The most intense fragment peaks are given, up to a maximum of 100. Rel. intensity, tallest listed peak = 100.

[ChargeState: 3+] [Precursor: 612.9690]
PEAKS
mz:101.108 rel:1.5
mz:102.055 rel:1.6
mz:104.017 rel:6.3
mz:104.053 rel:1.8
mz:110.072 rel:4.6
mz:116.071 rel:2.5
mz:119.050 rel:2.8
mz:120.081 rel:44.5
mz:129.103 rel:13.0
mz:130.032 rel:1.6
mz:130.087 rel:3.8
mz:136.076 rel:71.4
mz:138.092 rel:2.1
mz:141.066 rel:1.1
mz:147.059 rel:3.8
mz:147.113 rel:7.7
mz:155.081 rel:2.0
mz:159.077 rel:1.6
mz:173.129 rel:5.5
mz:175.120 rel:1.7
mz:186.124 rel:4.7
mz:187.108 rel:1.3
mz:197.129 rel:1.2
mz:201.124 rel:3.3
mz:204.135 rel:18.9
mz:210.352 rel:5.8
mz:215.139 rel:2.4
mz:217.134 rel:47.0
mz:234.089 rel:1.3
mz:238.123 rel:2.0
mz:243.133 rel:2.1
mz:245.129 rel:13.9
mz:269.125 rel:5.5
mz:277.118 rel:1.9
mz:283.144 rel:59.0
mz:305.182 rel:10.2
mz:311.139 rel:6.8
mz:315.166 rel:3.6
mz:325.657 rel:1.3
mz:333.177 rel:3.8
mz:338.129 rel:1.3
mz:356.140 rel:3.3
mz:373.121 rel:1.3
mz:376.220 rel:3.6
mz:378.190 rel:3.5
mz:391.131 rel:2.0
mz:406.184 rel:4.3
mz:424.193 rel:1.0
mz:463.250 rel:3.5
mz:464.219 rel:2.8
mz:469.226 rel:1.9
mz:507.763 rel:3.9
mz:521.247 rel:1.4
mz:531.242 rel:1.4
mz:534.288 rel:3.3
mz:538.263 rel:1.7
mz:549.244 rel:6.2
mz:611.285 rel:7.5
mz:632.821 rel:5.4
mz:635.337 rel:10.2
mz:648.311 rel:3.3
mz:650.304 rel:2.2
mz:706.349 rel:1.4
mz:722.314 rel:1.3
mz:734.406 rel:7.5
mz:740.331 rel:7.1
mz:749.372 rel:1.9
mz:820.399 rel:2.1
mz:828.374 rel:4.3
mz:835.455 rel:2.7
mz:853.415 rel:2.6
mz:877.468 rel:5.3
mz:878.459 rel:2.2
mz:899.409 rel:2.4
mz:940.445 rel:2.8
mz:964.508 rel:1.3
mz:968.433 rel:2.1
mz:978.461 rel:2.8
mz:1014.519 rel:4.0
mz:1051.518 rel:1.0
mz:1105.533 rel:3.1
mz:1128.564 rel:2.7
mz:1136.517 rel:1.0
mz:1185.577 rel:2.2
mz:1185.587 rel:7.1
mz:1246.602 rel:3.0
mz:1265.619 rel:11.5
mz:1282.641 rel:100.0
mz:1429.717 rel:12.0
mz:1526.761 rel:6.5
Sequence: YFPFPGNHE[Methyl]VTASATGK
Assignment confidence: 0.90
Monoisotopic mass: 1835.8842 Da | Precursor error: +0.5 ppm | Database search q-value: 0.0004 | From protein: Sucrose-6-phosphate hydrolase (sacA, P07819) | Residues: 452-468
Peak annotations:
- y1, 147.113
- y2, 204.135
- y3, 305.182
- y4, 376.220
- y5, 463.250
- y6, 534.288
- y7, 635.337
- y8, 734.406
- y9, 877.468
- y10, 1014.519
- y10^2, 507.763
- y11, 1128.564
- y12, 1185.587
- y13, 1282.641
- y14, 1429.717
- y15, 1526.761
- b2, 311.139
- y1-H2O, 129.103
- y1-NH3, 130.087
- y2-H2O, 186.124
- y2-NH3, 187.108
- y13-NH3, 1265.619
- y13-H2O^2, 632.821
- y14-H2O^2, 706.349
- a2, 283.144
- int AS-H2O, 141.066
- int PG, 155.081
- int AS, 159.077
- int VT-CO, 173.129
- int VT, 201.124
- int E[Methyl]V-CO, 215.139
- int FP-CO, 217.134
- int E[Methyl]V, 243.133
- int FP, 245.129
- int PGN, 269.125
- int PGNH, 406.184
- int PGNHE[Methyl], 549.244
- int PGNHE[Methyl]V, 648.311
- int PFPGNH, 650.304
- immonium K, 101.108
- immonium H, 110.072
- immonium F, 120.081
- immonium Y, 136.076

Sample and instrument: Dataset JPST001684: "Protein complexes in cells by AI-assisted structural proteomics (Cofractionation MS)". The sample was obtained from Bacillus subtilis subsp. subtilis str. 168. Sample details: strain: 168. Protein digestion was performed with trypsin. Spectra were acquired on Q Exactive.